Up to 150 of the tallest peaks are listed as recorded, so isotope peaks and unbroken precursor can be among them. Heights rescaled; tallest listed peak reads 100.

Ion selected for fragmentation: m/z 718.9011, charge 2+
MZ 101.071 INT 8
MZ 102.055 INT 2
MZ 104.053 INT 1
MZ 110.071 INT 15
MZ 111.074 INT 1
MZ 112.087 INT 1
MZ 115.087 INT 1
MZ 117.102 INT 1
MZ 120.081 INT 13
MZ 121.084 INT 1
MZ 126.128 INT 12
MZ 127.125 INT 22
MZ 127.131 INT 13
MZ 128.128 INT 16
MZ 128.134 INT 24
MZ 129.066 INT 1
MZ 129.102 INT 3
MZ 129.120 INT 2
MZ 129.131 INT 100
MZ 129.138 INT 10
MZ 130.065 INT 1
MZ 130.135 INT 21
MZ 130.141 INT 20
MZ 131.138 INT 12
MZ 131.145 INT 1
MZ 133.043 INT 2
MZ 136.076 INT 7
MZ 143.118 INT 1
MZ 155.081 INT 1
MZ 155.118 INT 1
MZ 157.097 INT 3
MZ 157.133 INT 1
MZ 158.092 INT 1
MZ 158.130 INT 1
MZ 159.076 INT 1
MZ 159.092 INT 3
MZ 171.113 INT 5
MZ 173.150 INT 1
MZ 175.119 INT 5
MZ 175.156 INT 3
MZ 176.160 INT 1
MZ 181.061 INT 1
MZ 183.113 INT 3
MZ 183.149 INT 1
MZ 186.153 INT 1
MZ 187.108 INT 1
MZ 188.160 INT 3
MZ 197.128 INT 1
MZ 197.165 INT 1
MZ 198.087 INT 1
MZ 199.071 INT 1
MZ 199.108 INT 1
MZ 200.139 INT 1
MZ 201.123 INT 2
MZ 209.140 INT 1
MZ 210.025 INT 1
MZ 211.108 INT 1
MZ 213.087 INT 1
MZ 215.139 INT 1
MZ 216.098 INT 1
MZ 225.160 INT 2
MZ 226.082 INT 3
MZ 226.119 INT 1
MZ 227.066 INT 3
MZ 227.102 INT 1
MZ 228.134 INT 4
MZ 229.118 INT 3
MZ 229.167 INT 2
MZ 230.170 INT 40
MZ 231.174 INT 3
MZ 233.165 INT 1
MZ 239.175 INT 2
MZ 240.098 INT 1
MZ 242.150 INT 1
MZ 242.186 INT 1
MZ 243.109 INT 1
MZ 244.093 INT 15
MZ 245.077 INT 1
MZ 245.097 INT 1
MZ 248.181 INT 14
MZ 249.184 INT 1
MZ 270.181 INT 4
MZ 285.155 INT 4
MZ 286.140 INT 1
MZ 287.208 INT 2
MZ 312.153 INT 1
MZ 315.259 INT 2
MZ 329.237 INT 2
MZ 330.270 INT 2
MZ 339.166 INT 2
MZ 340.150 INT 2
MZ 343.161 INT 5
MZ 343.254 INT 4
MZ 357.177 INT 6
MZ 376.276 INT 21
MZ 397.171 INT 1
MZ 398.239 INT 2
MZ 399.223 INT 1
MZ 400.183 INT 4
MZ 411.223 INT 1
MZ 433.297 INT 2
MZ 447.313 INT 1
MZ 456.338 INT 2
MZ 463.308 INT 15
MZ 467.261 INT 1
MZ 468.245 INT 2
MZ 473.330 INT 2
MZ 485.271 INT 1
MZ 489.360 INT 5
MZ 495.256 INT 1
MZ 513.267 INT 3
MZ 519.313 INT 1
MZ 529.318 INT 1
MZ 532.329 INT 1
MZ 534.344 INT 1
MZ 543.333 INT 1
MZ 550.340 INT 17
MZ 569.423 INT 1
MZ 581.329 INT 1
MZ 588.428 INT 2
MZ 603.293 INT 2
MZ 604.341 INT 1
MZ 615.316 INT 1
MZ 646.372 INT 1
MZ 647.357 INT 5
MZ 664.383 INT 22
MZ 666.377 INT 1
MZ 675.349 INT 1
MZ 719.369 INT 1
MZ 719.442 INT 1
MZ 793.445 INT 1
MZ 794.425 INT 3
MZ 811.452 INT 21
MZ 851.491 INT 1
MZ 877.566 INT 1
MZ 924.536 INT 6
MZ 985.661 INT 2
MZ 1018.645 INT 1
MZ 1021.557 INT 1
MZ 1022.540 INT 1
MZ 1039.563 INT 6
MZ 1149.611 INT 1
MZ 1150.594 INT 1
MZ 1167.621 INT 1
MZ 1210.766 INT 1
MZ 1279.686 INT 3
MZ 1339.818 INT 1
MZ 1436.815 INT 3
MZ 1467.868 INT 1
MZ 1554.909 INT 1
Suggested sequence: LGVQDLFNSSK(tmt) [firm]
Monoisotopic mass: 1435.7874 Da | Precursor error: +0.2 ppm | Explained intensity: 70% | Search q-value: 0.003 | Protein: Leukocyte elastase inhibitor (SERPINB1, P30740) | Position in protein: 291-301 | Species: Homo sapiens | Stretches of unproven order: L1-G2
Labelled peaks: [(101.071, "imm. Q"), (120.081, "imm. F"), (121.084, "imm. F 13C"), (126.128, "reporter"), (127.125, "reporter"), (127.131, "reporter"), (128.128, "reporter"), (128.134, "reporter"), (129.131, "reporter"), (129.138, "reporter"), (130.135, "reporter"), (130.141, "reporter"), (131.138, "reporter"), (131.145, "reporter"), (143.118, "a2"), (171.113, "b2"), (230.170, "tag ion"), (231.174, "tag ion 13C"), (242.186, "a3"), (270.181, "b3"), (285.155, "int. GVQ"), (343.161, "int. VQD"), (357.177, "int. QDL"), (376.276, "y1"), (398.239, "b4"), (400.183, "int. GVQD"), (463.308, "y2"), (485.271, "a5"), (495.256, "b5-H2O"), (513.267, "b5"), (532.329, "y3-H2O"), (550.340, "y3"), (646.372, "y4-H2O"), (647.357, "y4-NH3"), (664.383, "y4"), (793.445, "y5-H2O"), (794.425, "y5-NH3"), (811.452, "y5"), (924.536, "y6"), (1021.557, "y7-H2O"), (1022.540, "y7-NH3"), (1039.563, "y7"), (1149.611, "y8-H2O"), (1150.594, "y8-NH3"), (1167.621, "y8")]

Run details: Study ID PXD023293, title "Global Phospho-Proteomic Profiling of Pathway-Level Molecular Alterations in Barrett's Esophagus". The analysed material came from Homo sapiens. The peptides result from digestion with trypsin. Data acquired on Q Exactive HF-X. These are deconvoluted peaks, so an ion of higher charge, the precursor included, can appear at its 1+ m/z.